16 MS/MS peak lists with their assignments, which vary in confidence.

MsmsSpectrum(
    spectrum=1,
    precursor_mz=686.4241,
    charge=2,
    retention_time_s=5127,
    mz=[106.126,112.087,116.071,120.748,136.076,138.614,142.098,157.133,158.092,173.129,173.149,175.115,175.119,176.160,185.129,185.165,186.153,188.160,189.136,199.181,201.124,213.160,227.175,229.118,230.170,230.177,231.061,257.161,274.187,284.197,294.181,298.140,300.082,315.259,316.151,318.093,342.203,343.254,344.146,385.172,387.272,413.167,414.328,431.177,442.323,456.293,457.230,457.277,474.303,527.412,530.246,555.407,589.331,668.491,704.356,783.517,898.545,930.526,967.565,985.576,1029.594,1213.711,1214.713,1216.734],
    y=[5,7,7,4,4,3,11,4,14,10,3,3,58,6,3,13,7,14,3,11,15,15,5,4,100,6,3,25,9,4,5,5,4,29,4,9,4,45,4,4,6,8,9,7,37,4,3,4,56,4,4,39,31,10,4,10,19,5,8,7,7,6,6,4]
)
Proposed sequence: [+229.1629]-LVLIDDSIVR
Reliability: 99%
Fragment annotation: y(1) 175.119, y(2) 274.187, y(3) 387.272, y(4) 474.303, y(5) 589.331, y(6) 704.356, y(8) 930.526, y(9) 1029.594, b(1) 343.254, b(2) 442.323, b(3) 555.407, b(4) 668.491, b(5) 783.517, b(6) 898.545, b(7) 985.576, y(1)-NH3 158.092, y(2)-NH3 257.161, y(4)-H2O 456.293, y(4)-NH3 457.277, b(7)-H2O 967.565, a(1) 315.259, a(2) 414.328, a(3) 527.412, internal SI-CO 173.129, internal VL-CO 185.165, internal LI-CO 199.181, internal SI 201.124, internal VL 213.160, internal LI 227.175, internal ID 229.118, internal DD 231.061, internal DSI-H2O 298.140, internal DDS-H2O 300.082, internal DSI 316.151, internal DDS 318.093, internal LID 342.203, internal IDD 344.146, internal IDDS 431.177, internal LIDD 457.230, immonium R-NH3 112.087, tag ion 230.170

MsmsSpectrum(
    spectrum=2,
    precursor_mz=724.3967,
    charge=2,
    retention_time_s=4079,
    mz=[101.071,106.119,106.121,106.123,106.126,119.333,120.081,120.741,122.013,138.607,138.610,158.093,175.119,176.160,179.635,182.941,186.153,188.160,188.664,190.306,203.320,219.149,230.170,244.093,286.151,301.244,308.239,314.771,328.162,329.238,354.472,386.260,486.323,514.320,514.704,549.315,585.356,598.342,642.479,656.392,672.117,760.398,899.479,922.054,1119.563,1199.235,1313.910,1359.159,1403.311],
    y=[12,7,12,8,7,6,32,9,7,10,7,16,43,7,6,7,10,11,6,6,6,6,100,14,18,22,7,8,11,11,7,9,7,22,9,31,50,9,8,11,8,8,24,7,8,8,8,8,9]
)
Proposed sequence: [+229.1629]-VGGAAAQDVFQR
Reliability: 99%
Protein's organism: Drosophila melanogaster
Fragment annotation: y(1) 175.119, y(4) 549.315, y(11) 1119.563, b(1) 329.238, b(2) 386.260, b(4) 514.320, b(5) 585.356, b(6) 656.392, b(8) 899.479, y(1)-NH3 158.093, y(2)-NH3 286.151, a(1) 301.244, a(4) 486.323, internal QD 244.093, immonium Q 101.071, immonium F 120.081, tag ion 230.170

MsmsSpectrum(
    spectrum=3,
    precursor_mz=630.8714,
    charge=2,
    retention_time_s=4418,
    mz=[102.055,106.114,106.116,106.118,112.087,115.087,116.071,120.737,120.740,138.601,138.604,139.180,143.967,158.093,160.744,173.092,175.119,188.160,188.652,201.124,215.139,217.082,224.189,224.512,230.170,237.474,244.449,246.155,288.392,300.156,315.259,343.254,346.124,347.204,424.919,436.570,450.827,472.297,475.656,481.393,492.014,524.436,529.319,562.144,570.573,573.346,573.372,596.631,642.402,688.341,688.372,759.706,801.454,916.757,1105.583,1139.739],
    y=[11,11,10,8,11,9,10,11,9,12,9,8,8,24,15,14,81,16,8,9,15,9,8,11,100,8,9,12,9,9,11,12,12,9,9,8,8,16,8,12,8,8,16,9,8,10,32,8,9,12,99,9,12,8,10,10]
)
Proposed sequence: [+229.1629]-LETDIITAR
Reliability: 99%
Protein's organism: Drosophila melanogaster
Fragment annotation: y(1) 175.119, y(2) 246.155, y(3) 347.204, y(5) 573.372, b(1) 343.254, b(2) 472.297, b(3) 573.346, b(4) 688.372, b(5) 801.454, y(1)-NH3 158.093, a(1) 315.259, internal ETD 346.124, immonium E 102.055, immonium R-NH3 112.087, tag ion 230.170

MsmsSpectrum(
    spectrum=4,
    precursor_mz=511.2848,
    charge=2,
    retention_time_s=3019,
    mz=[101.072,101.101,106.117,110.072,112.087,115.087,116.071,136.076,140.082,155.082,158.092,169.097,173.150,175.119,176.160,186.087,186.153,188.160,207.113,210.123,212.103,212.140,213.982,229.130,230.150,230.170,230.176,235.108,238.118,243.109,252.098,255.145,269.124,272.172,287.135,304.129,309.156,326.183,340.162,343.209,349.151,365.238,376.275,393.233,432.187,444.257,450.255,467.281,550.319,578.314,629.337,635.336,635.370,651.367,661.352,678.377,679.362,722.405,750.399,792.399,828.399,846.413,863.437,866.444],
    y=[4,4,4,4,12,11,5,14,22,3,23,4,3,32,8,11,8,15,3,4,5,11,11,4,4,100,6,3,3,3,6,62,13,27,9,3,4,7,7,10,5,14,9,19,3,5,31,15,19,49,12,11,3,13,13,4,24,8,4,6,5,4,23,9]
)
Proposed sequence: [+229.1629]-YGQTAPR
Reliability: 99%
Protein's organism: Drosophila melanogaster
Fragment annotation: y(1) 175.119, y(2) 272.172, y(3) 343.209, y(4) 444.257, y(6) 629.337, b(1) 393.233, b(2) 450.255, b(3) 578.314, b(4) 679.362, b(5) 750.399, y(1)-NH3 158.092, y(2)-NH3 255.145, y(3)-NH3 326.183, b(4)-H2O 661.352, a(1) 365.238, a(3) 550.319, a(4) 651.367, a(5) 722.405, internal AP 169.097, internal GQ 186.087, internal GQT-H2O 269.124, internal GQT 287.135, immonium Q 101.072, immonium R-NH3 112.087, immonium Y 136.076, tag ion 230.170

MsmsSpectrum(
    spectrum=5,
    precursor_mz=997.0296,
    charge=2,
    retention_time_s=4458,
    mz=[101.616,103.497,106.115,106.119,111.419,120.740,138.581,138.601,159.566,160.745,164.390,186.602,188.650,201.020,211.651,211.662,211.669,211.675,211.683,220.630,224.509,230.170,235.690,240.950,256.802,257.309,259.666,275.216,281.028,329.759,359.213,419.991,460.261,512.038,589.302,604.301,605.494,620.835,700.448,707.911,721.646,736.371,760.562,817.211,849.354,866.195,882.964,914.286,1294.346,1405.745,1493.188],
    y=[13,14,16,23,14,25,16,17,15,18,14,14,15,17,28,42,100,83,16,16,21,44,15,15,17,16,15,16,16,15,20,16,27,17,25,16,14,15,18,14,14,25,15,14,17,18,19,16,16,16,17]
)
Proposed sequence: [+229.1629]-ETEFPVQDAEIEK[+229.1629]
Reliability: 90%
Protein's organism: Drosophila melanogaster
Fragment annotation: b(1) 359.213, b(2) 460.261, b(3) 589.302, b(4) 736.371, y(9)-NH3(2+) 620.835, tag ion 230.170

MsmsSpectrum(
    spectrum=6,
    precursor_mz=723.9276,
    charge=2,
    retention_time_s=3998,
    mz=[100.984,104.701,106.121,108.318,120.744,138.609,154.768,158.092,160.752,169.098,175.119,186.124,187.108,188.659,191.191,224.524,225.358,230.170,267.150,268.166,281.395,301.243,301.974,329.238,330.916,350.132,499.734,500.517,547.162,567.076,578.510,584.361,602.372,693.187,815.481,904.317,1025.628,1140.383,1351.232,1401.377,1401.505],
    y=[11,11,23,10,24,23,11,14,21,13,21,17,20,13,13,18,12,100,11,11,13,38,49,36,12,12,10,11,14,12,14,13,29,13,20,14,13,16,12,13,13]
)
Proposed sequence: [+229.1629]-VVSSVNVVSTAR
Reliability: 90%
Protein's organism: Drosophila melanogaster
Fragment annotation: y(1) 175.119, b(1) 329.238, b(4) 602.372, b(6) 815.481, y(1)-NH3 158.092, b(4)-H2O 584.361, a(1) 301.243, tag ion 230.170

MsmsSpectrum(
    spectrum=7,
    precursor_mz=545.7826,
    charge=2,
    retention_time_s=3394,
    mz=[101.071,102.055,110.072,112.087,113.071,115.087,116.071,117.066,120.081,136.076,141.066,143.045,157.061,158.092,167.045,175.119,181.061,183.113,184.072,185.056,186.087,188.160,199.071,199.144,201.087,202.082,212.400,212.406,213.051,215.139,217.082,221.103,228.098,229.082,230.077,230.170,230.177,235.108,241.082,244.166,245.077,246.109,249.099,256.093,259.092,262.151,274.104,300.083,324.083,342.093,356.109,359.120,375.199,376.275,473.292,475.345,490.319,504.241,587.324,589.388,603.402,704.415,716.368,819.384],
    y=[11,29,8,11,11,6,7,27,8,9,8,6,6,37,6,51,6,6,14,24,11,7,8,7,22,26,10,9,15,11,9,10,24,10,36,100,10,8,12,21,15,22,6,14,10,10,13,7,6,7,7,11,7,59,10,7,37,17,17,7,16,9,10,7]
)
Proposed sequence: [+229.1629]-LEDEAER
Reliability: 70%
Fragment annotation: y(1) 175.119, y(3) 375.199, y(4) 504.241, b(3) 587.324, b(4) 716.368, y(1)-NH3 158.092, immonium E 102.055, immonium R-NH3 112.087, tag ion 230.170

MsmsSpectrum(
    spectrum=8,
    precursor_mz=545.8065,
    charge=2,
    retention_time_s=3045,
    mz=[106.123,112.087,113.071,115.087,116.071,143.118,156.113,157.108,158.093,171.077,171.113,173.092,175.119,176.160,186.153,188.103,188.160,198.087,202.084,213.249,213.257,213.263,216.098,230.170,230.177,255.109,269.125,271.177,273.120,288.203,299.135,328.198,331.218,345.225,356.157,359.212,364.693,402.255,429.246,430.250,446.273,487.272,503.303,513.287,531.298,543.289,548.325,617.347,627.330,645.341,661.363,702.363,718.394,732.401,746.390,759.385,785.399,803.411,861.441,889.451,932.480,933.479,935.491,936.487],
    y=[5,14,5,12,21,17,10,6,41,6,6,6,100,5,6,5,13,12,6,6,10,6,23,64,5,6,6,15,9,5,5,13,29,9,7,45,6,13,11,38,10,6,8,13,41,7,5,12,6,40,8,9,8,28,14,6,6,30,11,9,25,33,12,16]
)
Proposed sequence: [+229.1629]-EATNTGIR
Reliability: 99%
Protein's organism: Drosophila melanogaster
Fragment annotation: y(1) 175.119, y(2) 288.203, y(3) 345.225, y(4) 446.273, y(6) 661.363, y(7) 732.401, b(1) 359.212, b(2) 430.250, b(3) 531.298, b(4) 645.341, b(5) 746.390, b(6) 803.411, y(1)-H2O 157.108, y(1)-NH3 158.093, y(2)-NH3 271.177, y(3)-NH3 328.198, y(4)-NH3 429.246, y(5)-NH3 543.289, b(3)-H2O 513.287, b(4)-H2O 627.330, b(6)-H2O 785.399, a(1) 331.218, a(2) 402.255, a(3) 503.303, a(4) 617.347, a(5) 718.394, internal GI-CO 143.118, internal GI 171.113, internal AT 173.092, internal TN-CO 188.103, internal TN-H2O 198.087, internal TN 216.098, internal NTG-H2O 255.109, internal NTG 273.120, immonium R-NH3 112.087, tag ion 230.170

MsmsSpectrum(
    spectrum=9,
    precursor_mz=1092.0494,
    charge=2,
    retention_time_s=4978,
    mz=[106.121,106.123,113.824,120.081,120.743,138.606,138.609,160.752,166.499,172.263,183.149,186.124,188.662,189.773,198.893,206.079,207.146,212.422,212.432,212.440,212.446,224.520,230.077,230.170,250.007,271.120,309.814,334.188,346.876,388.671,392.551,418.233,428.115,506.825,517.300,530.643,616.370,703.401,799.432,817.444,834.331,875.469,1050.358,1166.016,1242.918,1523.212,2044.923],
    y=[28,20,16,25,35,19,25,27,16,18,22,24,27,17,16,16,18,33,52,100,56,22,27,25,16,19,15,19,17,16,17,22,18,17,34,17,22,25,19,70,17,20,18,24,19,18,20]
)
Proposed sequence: [+229.1629]-MGVVSNPLDNVFTLDADF
Reliability: 90%
Protein's organism: Drosophila melanogaster
Fragment annotation: b(2) 418.233, b(3) 517.300, b(4) 616.370, b(5) 703.401, b(6) 817.444, b(6)-H2O 799.432, immonium F 120.081, tag ion 230.170

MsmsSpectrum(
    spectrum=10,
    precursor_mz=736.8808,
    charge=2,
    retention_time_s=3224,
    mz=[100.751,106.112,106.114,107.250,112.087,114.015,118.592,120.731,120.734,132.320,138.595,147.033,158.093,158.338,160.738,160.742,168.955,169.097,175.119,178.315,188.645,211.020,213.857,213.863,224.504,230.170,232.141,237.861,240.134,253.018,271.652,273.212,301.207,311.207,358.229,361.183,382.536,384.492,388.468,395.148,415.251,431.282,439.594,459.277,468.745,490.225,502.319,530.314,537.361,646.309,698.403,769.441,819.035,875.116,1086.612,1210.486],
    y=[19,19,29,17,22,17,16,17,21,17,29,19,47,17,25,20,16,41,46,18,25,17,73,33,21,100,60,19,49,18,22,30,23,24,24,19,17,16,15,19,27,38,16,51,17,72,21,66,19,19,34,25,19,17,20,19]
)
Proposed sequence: [+229.1629]-AGTAPAAVDEEGR
Reliability: 99%
Protein's organism: Drosophila melanogaster
Fragment annotation: y(1) 175.119, y(2) 232.141, y(3) 361.183, y(4) 490.225, b(1) 301.207, b(2) 358.229, b(3) 459.277, b(4) 530.314, b(6) 698.403, b(7) 769.441, y(1)-NH3 158.093, a(1) 273.212, a(3) 431.282, a(4) 502.319, internal APA 240.134, immonium R-NH3 112.087, tag ion 230.170

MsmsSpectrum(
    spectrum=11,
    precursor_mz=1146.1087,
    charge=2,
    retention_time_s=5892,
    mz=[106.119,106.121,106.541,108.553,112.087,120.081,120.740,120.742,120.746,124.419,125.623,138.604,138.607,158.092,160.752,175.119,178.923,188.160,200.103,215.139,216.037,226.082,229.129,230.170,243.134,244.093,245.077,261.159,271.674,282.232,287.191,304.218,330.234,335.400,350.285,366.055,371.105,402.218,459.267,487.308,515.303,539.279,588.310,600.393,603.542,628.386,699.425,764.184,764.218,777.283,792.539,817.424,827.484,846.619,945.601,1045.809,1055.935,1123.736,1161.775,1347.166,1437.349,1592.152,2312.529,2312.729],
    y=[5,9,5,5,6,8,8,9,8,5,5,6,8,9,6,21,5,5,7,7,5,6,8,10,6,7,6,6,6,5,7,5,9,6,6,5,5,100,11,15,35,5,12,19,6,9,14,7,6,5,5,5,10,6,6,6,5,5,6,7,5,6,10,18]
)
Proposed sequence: [+229.1629]-GDLIAQFIEITGTDENVAR
Reliability: 99%
Protein's organism: Drosophila melanogaster
Fragment annotation: y(1) 175.119, y(4) 459.267, y(5) 588.310, b(1) 287.191, b(2) 402.218, b(3) 515.303, b(4) 628.386, b(5) 699.425, b(6) 827.484, y(1)-NH3 158.092, y(2)-NH3 229.129, a(3) 487.308, a(4) 600.393, internal AQ 200.103, internal IT 215.139, internal EN-H2O 226.082, internal IE 243.134, internal EN 244.093, internal DE 245.077, internal FI 261.159, immonium R-NH3 112.087, immonium F 120.081, tag ion 230.170

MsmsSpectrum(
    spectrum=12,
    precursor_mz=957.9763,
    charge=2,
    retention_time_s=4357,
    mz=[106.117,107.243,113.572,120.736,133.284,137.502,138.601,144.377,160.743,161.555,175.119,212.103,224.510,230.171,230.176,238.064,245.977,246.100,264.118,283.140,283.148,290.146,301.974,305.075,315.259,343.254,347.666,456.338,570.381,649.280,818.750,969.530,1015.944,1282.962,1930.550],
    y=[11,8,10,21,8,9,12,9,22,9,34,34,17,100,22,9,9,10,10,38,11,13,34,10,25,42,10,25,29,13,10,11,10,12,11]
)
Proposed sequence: [+229.1629]-LLNPAPNAMDTEEDR
Reliability: 90%
Protein's organism: Drosophila melanogaster
Fragment annotation: y(1) 175.119, y(2) 290.146, y(5) 649.280, b(1) 343.254, b(2) 456.338, b(3) 570.381, a(1) 315.259, internal NPA 283.140, tag ion 230.171

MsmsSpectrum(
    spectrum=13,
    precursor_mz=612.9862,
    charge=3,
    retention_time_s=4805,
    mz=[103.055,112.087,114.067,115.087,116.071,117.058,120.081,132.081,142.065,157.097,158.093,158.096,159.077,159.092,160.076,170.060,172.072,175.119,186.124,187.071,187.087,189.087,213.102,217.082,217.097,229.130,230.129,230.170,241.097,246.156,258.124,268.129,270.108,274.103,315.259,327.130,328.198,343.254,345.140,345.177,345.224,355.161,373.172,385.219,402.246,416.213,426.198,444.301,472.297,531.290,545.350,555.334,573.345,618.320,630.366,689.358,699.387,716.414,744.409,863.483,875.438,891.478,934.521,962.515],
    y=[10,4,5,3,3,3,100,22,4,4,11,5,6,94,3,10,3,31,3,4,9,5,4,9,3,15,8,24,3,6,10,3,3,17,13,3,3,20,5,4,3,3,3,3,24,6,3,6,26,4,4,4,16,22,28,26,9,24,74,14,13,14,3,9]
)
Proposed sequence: [+229.1629]-LETGNFAWASEGVAR
Reliability: 99%
Protein's organism: Drosophila melanogaster
Fragment annotation: y(1) 175.119, y(2) 246.156, y(3) 345.224, y(4) 402.246, y(5) 531.290, y(6) 618.320, y(7) 689.358, y(8) 875.438, b(1) 343.254, b(2) 472.297, b(3) 573.345, b(4) 630.366, b(5) 744.409, b(6) 891.478, b(7) 962.515, y(1)-NH3 158.093, y(2)-NH3 229.130, y(3)-NH3 328.198, y(4)-NH3 385.219, b(3)-H2O 555.334, a(1) 315.259, a(2) 444.301, a(3) 545.350, a(5) 716.414, a(6) 863.483, a(7) 934.521, internal GV 157.097, internal TG 159.077, internal GN 172.072, internal EG 187.071, internal SE-CO 189.087, internal SE 217.082, internal AW-CO 230.129, internal AW 258.124, internal SEG 274.103, internal ASEG 345.140, internal SEGV 373.172, immonium R-NH3 112.087, immonium F 120.081, immonium W 159.092, tag ion 230.170

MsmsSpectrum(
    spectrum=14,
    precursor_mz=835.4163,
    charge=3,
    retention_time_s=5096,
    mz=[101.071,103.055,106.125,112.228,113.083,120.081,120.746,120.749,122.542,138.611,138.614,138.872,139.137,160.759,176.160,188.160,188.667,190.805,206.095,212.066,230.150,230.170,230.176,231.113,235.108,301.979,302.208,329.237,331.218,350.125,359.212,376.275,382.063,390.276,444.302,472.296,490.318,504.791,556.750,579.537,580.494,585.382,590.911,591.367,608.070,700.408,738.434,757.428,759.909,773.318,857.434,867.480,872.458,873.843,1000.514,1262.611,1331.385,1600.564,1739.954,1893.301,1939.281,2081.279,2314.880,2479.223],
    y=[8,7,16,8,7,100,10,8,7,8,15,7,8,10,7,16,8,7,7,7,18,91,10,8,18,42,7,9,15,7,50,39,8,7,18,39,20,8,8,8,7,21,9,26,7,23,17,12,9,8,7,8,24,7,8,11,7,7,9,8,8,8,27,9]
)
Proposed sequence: [+229.1629]-EILDGDQFDFNNEFTNK[+229.1629]
Reliability: 99%
Protein's organism: Drosophila melanogaster
Fragment annotation: y(1) 376.275, y(2) 490.318, y(3) 591.367, y(4) 738.434, y(5) 867.480, b(1) 359.212, b(2) 472.296, b(3) 585.382, b(4) 700.408, b(5) 757.428, b(6) 872.458, b(7) 1000.514, b(9) 1262.611, a(1) 331.218, a(2) 444.302, immonium Q 101.071, immonium F 120.081, tag ion 230.170

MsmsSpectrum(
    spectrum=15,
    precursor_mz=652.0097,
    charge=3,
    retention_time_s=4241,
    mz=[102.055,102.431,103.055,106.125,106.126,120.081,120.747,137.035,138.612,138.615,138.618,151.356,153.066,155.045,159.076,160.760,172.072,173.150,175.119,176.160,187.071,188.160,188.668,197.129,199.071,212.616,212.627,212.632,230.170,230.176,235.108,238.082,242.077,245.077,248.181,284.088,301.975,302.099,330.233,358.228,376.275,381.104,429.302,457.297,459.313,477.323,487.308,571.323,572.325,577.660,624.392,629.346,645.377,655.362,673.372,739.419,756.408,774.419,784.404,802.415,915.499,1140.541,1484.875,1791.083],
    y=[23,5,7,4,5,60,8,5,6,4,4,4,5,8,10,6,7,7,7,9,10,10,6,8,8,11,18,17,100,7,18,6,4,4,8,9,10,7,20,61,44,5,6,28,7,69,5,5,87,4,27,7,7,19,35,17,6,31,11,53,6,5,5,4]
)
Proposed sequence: [+229.1629]-QVDTEINGEDFTK[+229.1629]
Reliability: 99%
Protein's organism: Drosophila melanogaster
Fragment annotation: y(1) 376.275, y(2) 477.323, y(3) 624.392, y(4) 739.419, b(1) 358.228, b(2) 457.297, b(3) 572.325, b(4) 673.372, b(5) 802.415, b(6) 915.499, y(2)-H2O 459.313, b(4)-H2O 655.362, b(5)-H2O 784.404, a(1) 330.233, a(2) 429.302, a(4) 645.377, a(5) 774.419, internal GE-CO 159.076, internal NG 172.072, internal GE 187.071, internal ED 245.077, internal GED-H2O 284.088, internal GED 302.099, immonium E 102.055, immonium F 120.081, tag ion 230.170

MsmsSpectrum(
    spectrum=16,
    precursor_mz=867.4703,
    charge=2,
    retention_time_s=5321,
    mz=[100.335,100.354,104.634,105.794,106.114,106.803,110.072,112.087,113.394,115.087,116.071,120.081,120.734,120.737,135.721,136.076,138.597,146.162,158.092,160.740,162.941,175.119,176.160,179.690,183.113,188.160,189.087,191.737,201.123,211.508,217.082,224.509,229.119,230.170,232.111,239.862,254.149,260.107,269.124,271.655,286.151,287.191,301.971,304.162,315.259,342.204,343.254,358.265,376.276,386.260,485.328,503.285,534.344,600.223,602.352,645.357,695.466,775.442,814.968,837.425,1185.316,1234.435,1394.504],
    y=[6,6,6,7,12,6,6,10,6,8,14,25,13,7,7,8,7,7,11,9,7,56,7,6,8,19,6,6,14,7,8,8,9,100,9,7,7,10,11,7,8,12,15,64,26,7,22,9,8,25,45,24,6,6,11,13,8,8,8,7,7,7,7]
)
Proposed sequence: [+229.1629]-IC[+57.0215]VATVTDILDER
Reliability: 99%
Protein's organism: Drosophila melanogaster
Fragment annotation: y(1) 175.119, y(2) 304.162, y(5) 645.357, b(1) 343.254, b(2) 503.285, b(3) 602.352, y(1)-NH3 158.092, y(2)-H2O 286.151, a(1) 315.259, internal DIL 342.204, immonium R-NH3 112.087, tag ion 230.170

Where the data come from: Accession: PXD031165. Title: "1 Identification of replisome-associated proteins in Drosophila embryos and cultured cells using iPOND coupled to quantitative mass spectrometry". The sample was taken from Drosophila melanogaster. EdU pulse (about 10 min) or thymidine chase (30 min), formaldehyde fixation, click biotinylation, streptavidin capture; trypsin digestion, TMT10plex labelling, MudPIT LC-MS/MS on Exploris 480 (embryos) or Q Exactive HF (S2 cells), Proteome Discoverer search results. Sample details: material: whole embryos; time: 3-5 h after egg laying (post-MZT); extract: iPOND streptavidin pull-down of EdU-labelled nascent chromatin; multiplexed conditions: EdU pulse and thymidine chase replicates. The sample was digested using trypsin. For these spectra the fragmentation method was HCD.